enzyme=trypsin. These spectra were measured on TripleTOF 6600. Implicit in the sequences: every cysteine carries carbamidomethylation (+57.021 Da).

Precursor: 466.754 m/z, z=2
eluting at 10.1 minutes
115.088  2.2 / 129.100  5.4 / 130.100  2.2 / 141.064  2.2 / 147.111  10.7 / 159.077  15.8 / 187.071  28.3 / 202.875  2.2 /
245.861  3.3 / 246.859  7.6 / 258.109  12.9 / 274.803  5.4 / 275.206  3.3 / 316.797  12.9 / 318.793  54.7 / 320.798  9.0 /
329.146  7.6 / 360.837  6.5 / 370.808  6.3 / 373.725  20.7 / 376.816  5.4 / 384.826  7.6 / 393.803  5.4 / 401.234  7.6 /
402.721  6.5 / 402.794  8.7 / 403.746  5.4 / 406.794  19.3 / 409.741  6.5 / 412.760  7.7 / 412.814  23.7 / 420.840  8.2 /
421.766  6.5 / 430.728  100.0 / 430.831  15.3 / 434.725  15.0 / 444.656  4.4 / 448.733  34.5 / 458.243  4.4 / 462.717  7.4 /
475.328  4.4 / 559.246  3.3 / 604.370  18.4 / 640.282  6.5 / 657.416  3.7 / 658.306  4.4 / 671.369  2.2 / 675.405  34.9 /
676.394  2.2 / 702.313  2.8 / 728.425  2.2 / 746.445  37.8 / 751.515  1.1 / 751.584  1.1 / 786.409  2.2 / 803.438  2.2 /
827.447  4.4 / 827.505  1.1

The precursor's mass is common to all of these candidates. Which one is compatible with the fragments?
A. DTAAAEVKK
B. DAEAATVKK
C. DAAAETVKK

The answer is C.

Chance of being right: 0.99
Peaks accounted for: {"147.111": "y1", "275.206": "y2", "475.328": "y4", "604.370": "y5", "675.405": "y6", "746.445": "y7", "373.725": "y7^2+", "187.071": "b2", "258.109": "b3", "329.146": "b4", "559.246": "b6", "658.306": "b7", "786.409": "b8", "728.425": "y7-H2O", "159.077": "a2", "458.243": "prec-NH3^2+"}